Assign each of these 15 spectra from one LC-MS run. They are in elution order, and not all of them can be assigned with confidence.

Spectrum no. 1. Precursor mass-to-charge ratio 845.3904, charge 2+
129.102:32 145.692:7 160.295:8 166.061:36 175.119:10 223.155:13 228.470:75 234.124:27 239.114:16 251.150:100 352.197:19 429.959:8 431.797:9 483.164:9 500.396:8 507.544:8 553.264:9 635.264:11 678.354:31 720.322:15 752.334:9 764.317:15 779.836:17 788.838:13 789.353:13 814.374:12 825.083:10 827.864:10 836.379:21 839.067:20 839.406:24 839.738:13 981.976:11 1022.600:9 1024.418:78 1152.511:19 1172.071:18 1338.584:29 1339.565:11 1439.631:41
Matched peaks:
| m/z | ion |
|---|---|
| 764.317 | y7 |
| 1024.418 | y9 |
| 1152.511 | y10 |
| 1338.584 | y12 |
| 1439.631 | y13 |
| 720.322 | y13²⁺ |
| 788.838 | y14²⁺ |
| 251.150 | b2 |
| 352.197 | b3 |
| 129.102 | y1-H2O |
| 779.836 | y14-H2O²⁺ |
| 223.155 | a2 |
| 836.379 | parent-H2O²⁺ |
| 239.114 | internal HT |
ID: IHTGEKPYQCPECGK [fairly high, 90%]
Calculated mass: 1688.7651 Da
Bond coverage: 6 of 14
Species: Homo sapiens

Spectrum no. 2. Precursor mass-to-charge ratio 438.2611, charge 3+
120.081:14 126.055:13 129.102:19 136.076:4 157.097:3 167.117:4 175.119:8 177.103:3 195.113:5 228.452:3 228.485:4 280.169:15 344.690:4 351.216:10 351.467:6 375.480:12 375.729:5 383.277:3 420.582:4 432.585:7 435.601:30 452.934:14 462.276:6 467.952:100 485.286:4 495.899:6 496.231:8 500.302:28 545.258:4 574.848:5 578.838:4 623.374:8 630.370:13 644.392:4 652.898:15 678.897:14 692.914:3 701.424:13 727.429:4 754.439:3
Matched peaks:
| m/z | ion |
|---|---|
| 175.119 | y1 |
| 280.169 | y4²⁺ |
| 344.690 | y5²⁺ |
| 578.838 | y9²⁺ |
| 383.277 | b3 |
| 754.439 | b6 |
| 432.585 | parent-NH3³⁺ |
ID: RIILEEVRER [fairly high, 90%]
Calculated mass: 1311.7623 Da
Bond coverage: 5 of 9
Species: Homo sapiens

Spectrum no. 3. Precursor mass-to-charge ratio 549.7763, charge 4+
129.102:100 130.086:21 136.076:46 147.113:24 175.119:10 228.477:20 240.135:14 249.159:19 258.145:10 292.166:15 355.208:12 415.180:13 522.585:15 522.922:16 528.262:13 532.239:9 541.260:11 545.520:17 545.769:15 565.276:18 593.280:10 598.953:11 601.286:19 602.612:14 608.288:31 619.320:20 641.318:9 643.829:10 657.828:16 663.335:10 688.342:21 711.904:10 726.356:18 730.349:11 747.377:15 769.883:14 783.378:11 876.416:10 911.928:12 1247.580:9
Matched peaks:
| m/z | ion |
|---|---|
| 147.113 | y1 |
| 601.286 | b9²⁺ |
| 657.828 | b10²⁺ |
| 726.356 | b11²⁺ |
| 783.378 | b12²⁺ |
| 522.585 | b12³⁺ |
| 565.276 | b13³⁺ |
| 911.928 | b14²⁺ |
| 608.288 | b14³⁺ |
| 129.102 | y1-H2O |
| 130.086 | y1-NH3 |
| 258.145 | y2-NH3 |
| 545.520 | parent-NH3⁴⁺ |
| 522.922 | b12³⁺ M+1 |
| 545.769 | parent-NH3⁴⁺ M+1 |
ID: QEELRRMEELHNQEVQK [high, 99%]
Calculated mass: 2195.0753 Da
Bond coverage: 7 of 16
Species: Homo sapiens

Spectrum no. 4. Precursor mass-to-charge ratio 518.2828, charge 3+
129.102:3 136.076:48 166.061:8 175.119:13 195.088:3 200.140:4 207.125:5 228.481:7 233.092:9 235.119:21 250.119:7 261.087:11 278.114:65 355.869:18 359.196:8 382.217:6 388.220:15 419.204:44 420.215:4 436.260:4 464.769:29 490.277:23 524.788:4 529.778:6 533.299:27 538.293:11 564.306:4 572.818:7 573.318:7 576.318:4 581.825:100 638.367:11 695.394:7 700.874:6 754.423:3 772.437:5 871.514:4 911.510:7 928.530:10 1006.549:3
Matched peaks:
| m/z | ion |
|---|---|
| 175.119 | y1 |
| 576.318 | y5 |
| 871.514 | y8 |
| 436.260 | y8²⁺ |
| 928.530 | y9 |
| 464.769 | y9²⁺ |
| 533.299 | y10²⁺ |
| 581.825 | y11²⁺ |
| 388.220 | y11³⁺ |
| 638.367 | y12²⁺ |
| 695.394 | y13²⁺ |
| 278.114 | b2 |
| 911.510 | y9-NH3 |
| 524.788 | y10-NH3²⁺ |
| 572.818 | y11-H2O²⁺ |
| 573.318 | y11-NH3²⁺ |
| 261.087 | b2-NH3 |
| 250.119 | a2 |
| 195.088 | internal HG |
| 207.125 | internal PH-CO |
| 235.119 | internal PH |
| 136.076 | Imm-Y |
ID: YNIPHGPVVGSTRR [high, 99%]
Calculated mass: 1551.8270 Da
Bond coverage: 8 of 13
Species: Homo sapiens

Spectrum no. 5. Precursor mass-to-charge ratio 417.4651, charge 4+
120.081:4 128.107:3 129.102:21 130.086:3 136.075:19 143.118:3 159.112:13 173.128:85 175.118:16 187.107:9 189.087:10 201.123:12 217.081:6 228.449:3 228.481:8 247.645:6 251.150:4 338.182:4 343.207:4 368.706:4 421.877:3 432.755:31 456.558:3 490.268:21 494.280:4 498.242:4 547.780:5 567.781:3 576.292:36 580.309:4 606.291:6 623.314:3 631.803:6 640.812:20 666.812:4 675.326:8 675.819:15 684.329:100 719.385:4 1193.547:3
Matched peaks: none
ID: unassigned

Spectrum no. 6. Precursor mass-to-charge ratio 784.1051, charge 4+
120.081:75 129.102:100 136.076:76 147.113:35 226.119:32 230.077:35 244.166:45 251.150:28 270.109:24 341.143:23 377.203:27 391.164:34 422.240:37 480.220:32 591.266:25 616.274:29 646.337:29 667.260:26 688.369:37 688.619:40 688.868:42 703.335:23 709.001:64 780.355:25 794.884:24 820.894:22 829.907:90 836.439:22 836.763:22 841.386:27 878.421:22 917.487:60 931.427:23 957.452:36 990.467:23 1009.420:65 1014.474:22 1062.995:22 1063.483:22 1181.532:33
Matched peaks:
| m/z | ion |
|---|---|
| 147.113 | y1 |
| 377.203 | y3 |
| 990.467 | y8 |
| 820.894 | y13²⁺ |
| 878.421 | y14²⁺ |
| 957.452 | y16²⁺ |
| 1014.474 | y17²⁺ |
| 1062.995 | y18²⁺ |
| 709.001 | y18³⁺ |
| 230.077 | b2 |
| 480.220 | b4 |
| 1009.420 | b9 |
| 129.102 | y1-H2O |
ID: NDIHLDADDPNSADKHRNDCPNWITEK [fairly high, 90%]
Calculated mass: 3132.3955 Da
Bond coverage: 10 of 26
Species: Homo sapiens

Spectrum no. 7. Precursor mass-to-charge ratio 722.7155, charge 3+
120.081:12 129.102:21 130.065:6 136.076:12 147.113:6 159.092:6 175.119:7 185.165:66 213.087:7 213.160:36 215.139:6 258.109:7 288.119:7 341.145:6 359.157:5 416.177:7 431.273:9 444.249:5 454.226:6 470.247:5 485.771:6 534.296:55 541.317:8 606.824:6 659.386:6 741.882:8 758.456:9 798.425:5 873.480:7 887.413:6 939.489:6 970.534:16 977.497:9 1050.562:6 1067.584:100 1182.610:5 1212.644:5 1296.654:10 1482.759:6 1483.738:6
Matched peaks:
| m/z | ion |
|---|---|
| 147.113 | y1 |
| 431.273 | y3 |
| 659.386 | y5 |
| 758.456 | y6 |
| 873.480 | y7 |
| 970.534 | y8 |
| 485.771 | y8²⁺ |
| 1067.584 | y9 |
| 534.296 | y9²⁺ |
| 1182.610 | y10 |
| 1296.654 | y11 |
| 1482.759 | y13 |
| 741.882 | y13²⁺ |
| 798.425 | y14²⁺ |
| 977.497 | y18²⁺ |
| 213.160 | b2 |
| 129.102 | y1-H2O |
| 1050.562 | y9-NH3 |
| 185.165 | a2 |
| 213.087 | internal DP |
| 215.139 | internal TL |
| 258.109 | internal AGE |
| 288.119 | internal GET |
| 359.157 | internal AGET |
| 416.177 | internal SVND |
ID: VLAGETLSVNDPPDVLDRQK [high, 99%]
Calculated mass: 2165.1328 Da
Bond coverage: 12 of 19
Species: Homo sapiens

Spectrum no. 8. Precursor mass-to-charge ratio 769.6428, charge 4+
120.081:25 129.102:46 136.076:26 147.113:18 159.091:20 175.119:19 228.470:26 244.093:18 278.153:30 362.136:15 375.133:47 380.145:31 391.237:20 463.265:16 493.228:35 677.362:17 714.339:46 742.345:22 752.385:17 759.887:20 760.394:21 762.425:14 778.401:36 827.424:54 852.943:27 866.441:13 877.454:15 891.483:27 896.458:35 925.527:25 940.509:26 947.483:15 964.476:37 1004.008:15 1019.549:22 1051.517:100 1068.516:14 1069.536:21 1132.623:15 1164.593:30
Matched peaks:
| m/z | ion |
|---|---|
| 147.113 | y1 |
| 677.362 | y6 |
| 778.401 | y7 |
| 891.483 | y8 |
| 1019.549 | y9 |
| 1132.623 | y10 |
| 759.887 | y13²⁺ |
| 852.943 | y15²⁺ |
| 896.458 | y16²⁺ |
| 1004.008 | y18²⁺ |
| 1068.516 | y19²⁺ |
| 714.339 | b6 |
| 827.424 | b7 |
| 940.509 | b8 |
| 1069.536 | b9 |
| 129.102 | y1-H2O |
| 760.394 | y7-H2O |
ID: KEVNQDILENTSSVEQELQITTGRESK [high, 99%]
Calculated mass: 3074.5368 Da
Bond coverage: 13 of 26
Species: Homo sapiens

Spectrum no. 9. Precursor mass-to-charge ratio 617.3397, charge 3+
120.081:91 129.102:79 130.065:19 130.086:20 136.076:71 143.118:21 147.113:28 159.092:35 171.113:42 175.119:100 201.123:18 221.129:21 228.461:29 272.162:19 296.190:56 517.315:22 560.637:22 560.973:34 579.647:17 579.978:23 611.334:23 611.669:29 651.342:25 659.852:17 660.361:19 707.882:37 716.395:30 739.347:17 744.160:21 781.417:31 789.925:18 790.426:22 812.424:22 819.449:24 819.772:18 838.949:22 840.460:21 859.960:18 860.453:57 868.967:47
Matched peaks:
| m/z | ion |
|---|---|
| 175.119 | y1 |
| 296.190 | y4²⁺ |
| 659.852 | y10²⁺ |
| 716.395 | y11²⁺ |
| 789.925 | y12²⁺ |
| 840.460 | y13²⁺ |
| 560.637 | y13³⁺ |
| 868.967 | y14²⁺ |
| 579.647 | y14³⁺ |
| 171.113 | b2 |
| 272.162 | b3 |
| 651.342 | y10-NH3²⁺ |
| 707.882 | y11-NH3²⁺ |
| 781.417 | y12-NH3²⁺ |
| 859.960 | y14-H2O²⁺ |
| 860.453 | y14-NH3²⁺ |
| 143.118 | a2 |
| 611.334 | parent-H2O³⁺ |
| 611.669 | parent-NH3³⁺ |
| 120.081 | Imm-F |
| 560.973 | y13³⁺ M+1 |
| 579.978 | y14³⁺ M+1 |
| 790.426 | y12²⁺ M+1 |
ID: LGTFLENRVNDFLRR [high, 99%]
Calculated mass: 1848.9959 Da
Bond coverage: 7 of 14
Species: Homo sapiens

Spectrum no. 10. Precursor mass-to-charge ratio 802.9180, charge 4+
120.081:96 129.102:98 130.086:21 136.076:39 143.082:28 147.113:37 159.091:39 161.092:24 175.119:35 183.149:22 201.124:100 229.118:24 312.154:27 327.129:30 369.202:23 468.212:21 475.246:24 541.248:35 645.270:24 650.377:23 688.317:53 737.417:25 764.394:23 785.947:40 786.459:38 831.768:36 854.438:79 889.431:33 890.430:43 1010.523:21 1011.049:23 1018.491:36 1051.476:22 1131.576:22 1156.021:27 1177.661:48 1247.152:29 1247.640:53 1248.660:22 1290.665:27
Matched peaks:
| m/z | ion |
|---|---|
| 147.113 | y1 |
| 854.438 | y8 |
| 1177.661 | y11 |
| 737.417 | y14²⁺ |
| 785.947 | y15²⁺ |
| 1247.152 | y23²⁺ |
| 831.768 | y23³⁺ |
| 229.118 | b2 |
| 129.102 | y1-H2O |
| 130.086 | y1-NH3 |
| 312.154 | b3-H2O |
| 201.124 | a2 |
| 327.129 | internal PND |
| 120.081 | Imm-F |
ID: EVTSSVLPNDFFSTNPPKAPIIPHSGSIEK [low, 60%]

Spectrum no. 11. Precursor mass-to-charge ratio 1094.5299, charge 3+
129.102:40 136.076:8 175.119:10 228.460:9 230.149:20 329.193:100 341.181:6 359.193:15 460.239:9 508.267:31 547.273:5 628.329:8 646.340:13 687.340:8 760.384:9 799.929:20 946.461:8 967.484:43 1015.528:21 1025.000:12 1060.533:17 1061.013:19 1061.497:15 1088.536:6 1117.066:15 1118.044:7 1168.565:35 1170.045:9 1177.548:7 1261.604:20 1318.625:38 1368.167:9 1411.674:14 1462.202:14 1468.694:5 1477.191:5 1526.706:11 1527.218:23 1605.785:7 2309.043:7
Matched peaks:
| m/z | ion |
|---|---|
| 175.119 | y1 |
| 329.193 | y3 |
| 1015.528 | y10 |
| 508.267 | y10²⁺ |
| 799.929 | y15²⁺ |
| 967.484 | y18²⁺ |
| 1025.000 | y19²⁺ |
| 1117.066 | y21²⁺ |
| 1168.565 | y22²⁺ |
| 1261.604 | y23²⁺ |
| 1318.625 | y24²⁺ |
| 1368.167 | y25²⁺ |
| 1411.674 | y26²⁺ |
| 1462.202 | y27²⁺ |
| 1526.706 | y28²⁺ |
| 230.149 | b2 |
| 359.193 | b3 |
| 460.239 | b4 |
| 547.273 | b5 |
| 646.340 | b6 |
| 760.384 | b7 |
| 946.461 | b8 |
| 1477.191 | b27²⁺ |
| 341.181 | b3-H2O |
| 628.329 | b6-H2O |
| 1468.694 | b27-NH3²⁺ |
| 1088.536 | parent-H2O³⁺ |
| 136.076 | Imm-Y |
| 1527.218 | y28²⁺ M+1 |
ID: TKETSVNWCLADGYDLEILDGTRGTVDGPR [high, 99%]
Calculated mass: 3280.5670 Da
Bond coverage: 14 of 29
Species: Homo sapiens

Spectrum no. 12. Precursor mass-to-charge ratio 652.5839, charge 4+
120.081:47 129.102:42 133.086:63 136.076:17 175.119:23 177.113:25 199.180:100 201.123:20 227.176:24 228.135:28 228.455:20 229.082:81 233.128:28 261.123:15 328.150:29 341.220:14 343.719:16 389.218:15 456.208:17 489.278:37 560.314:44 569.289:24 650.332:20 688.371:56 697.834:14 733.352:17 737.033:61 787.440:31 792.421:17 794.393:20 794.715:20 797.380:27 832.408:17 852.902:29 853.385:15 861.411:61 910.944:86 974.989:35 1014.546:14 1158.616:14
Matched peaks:
| m/z | ion |
|---|---|
| 175.119 | y1 |
| 343.719 | y5²⁺ |
| 697.834 | y11²⁺ |
| 733.352 | y12²⁺ |
| 797.380 | y13²⁺ |
| 861.411 | y14²⁺ |
| 910.944 | y15²⁺ |
| 974.989 | y16²⁺ |
| 650.332 | y16³⁺ |
| 737.033 | y18³⁺ |
| 794.393 | y20³⁺ |
| 227.176 | b2 |
| 787.440 | b7 |
| 852.902 | y14-NH3²⁺ |
| 199.180 | a2 |
| 228.135 | internal VQ |
| 233.128 | internal PY-CO |
| 261.123 | internal PY |
| 389.218 | internal PYK |
| 136.076 | Imm-Y |
ID: IIGDPYKVQQACEMVMDILRER [fairly high, 90%]
Calculated mass: 2606.3019 Da
Bond coverage: 10 of 21
Species: Homo sapiens

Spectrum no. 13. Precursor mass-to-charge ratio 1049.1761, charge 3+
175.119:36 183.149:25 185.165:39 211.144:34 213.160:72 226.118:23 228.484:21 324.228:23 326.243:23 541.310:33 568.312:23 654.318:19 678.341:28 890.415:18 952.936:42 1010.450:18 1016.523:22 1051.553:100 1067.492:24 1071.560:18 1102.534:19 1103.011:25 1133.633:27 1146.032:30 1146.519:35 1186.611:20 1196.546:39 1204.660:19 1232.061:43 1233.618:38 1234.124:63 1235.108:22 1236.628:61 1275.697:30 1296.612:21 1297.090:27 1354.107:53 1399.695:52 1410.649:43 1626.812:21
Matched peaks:
| m/z | ion |
|---|---|
| 175.119 | y1 |
| 890.415 | y7 |
| 952.936 | y16²⁺ |
| 1010.450 | y17²⁺ |
| 1146.032 | y20²⁺ |
| 1196.546 | y21²⁺ |
| 1232.061 | y22²⁺ |
| 1296.612 | y23²⁺ |
| 1354.107 | y24²⁺ |
| 1410.649 | y25²⁺ |
| 213.160 | b2 |
| 326.243 | b3 |
| 185.165 | a2 |
ID: VLILDEATSALDVQCEQALQDWNSRGDR [fairly high, 90%]
Calculated mass: 3144.5146 Da
Bond coverage: 11 of 27
Species: Homo sapiens

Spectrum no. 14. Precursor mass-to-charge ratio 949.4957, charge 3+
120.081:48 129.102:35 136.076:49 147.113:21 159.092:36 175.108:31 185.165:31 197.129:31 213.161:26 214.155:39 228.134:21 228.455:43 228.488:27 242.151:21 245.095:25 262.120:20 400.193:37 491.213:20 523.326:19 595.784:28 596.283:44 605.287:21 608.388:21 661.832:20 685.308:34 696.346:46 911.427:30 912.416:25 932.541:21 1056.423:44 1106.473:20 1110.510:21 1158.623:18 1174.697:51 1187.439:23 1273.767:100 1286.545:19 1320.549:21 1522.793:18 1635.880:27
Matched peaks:
| m/z | ion |
|---|---|
| 175.108 | y2 |
| 608.388 | b6 |
| 523.326 | b10²⁺ |
| 1174.697 | b11 |
| 1273.767 | b12 |
| 491.213 | internal PTYE |
| 120.081 | Imm-F |
| 136.076 | Imm-Y |
ID: IRLGPAPLNLEVPTYEFTSDDMVIVG [low, 60%]

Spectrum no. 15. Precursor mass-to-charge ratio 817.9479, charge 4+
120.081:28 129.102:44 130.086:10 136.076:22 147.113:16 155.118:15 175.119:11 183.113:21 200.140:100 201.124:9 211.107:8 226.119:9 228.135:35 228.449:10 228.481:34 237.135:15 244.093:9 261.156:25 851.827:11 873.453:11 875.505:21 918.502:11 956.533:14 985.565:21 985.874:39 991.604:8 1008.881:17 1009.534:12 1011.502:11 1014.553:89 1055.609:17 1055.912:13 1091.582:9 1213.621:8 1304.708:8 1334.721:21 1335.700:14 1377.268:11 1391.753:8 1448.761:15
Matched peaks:
| m/z | ion |
|---|---|
| 147.113 | y1 |
| 261.156 | y2 |
| 851.827 | y23³⁺ |
| 875.505 | y24³⁺ |
| 1377.268 | y25²⁺ |
| 956.533 | y26³⁺ |
| 1014.553 | y28³⁺ |
| 228.135 | b2 |
| 129.102 | y1-H2O |
| 130.086 | y1-NH3 |
| 211.107 | b2-NH3 |
| 200.140 | a2 |
| 183.113 | internal LS-H2O |
| 201.124 | internal LS |
| 244.093 | internal NE |
ID: NLSSNEAISLEEIRIRVVQMLGSLGGQINK [fairly high, 90%]
Calculated mass: 3267.7609 Da
Bond coverage: 7 of 29
Species: Homo sapiens

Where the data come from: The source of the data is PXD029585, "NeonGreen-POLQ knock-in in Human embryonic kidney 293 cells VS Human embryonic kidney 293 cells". Sample species: Homo sapiens. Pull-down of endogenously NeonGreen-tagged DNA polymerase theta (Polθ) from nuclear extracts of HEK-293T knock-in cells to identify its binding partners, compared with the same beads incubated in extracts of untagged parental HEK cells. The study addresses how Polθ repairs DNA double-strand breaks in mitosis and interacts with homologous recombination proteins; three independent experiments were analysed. Nuclear extracts (5 mg) immunoprecipitated with mNeonGreen-Trap magnetic agarose beads, on-bead trypsin/LysC digestion, C18 StageTip desalting; label-free nanoLC-MS/MS on Orbitrap Exploris 480. Conditions of this sample: strain: HEK-293T; material: nuclear extract; extract: mNeonGreen-Trap immunoprecipitation. Digestion enzyme: trypsin. Instrument: Orbitrap Exploris 480 (fragmentation by HCD).